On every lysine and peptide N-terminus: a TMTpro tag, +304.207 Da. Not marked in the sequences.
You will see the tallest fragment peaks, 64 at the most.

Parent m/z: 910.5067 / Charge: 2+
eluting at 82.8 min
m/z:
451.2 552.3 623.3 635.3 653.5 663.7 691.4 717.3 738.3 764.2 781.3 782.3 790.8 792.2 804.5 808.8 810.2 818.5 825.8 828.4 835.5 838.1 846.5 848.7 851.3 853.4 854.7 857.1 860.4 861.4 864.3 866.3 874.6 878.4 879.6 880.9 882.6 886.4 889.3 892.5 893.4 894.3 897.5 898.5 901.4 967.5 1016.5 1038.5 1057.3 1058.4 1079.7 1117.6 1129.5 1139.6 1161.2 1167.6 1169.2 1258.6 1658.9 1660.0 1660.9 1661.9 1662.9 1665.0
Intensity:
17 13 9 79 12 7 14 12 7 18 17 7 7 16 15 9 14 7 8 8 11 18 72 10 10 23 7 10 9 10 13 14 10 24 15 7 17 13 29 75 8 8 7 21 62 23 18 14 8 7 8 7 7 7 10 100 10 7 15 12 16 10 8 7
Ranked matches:
* SGLELYAEW[+15.9949]K	0.90
Elemental formula: C72[13C]14H132N14[15N]4O24 | Monoisotopic mass: 1819.0013 Da | Precursor mass error: -1.3 ppm | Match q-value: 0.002 | From protein: DNA-directed RNA polymerase II subunit RPB1 (Polr2a, P08775) | Measured neutral mass: 1818.999 Da | Order taken from the database: S1-L3
Identified fragments: 1167.6 is b8+ | 635.3 is y2-H2O+ | 901.4 is p-H2O++ | 853.4 is y4+ | 967.5 is b6+ | 1016.5 is y5+ | 451.2 is y1+ | 804.5 is b5+ | 1038.5 is b7+ | 691.4 is b4+ | 653.5 is y2+ | 835.5 is y4-H2O+ | 1129.5 is y6+ | 1258.6 is y7+ | 1139.6 is a8+

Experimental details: Sample origin: Mus musculus. The study asks how acute loss of H3K4me3, induced by auxin-triggered degradation of the SET1/COMPASS subunit DPY30 in mouse embryonic stem cells, affects RNA polymerase II transcription. In this dataset the RNA polymerase II interactome is compared between DMSO-treated (0 h) and auxin-treated (8 h) DPY30-mAID cells, using RNA polymerase II and IgG immunoprecipitations quantified together by TMTpro multiplexing. Cell lysates immunoprecipitated with anti-RNAPII (8WG16) or IgG, on-bead trypsin/LysC digestion, TMTpro labelling, pooled, high-pH reversed-phase fractionation into 4 fractions plus unfractionated; nanoAcquity LC on Orbitrap Fusion Lumos. The sample: strain: E14 embryonic stem cells, DPY30-mAID; material: cells; extract: immunoprecipitate; mixed conditions: vehicle (DMSO) 0 h and auxin 8 h; anti-RNA polymerase II and IgG control pull-downs. The peptides result from digestion with trypsin. Instrument: Orbitrap Fusion Lumos (fragmentation by CID). Low-resolution MS/MS; allow 0.5 m/z on fragment masses.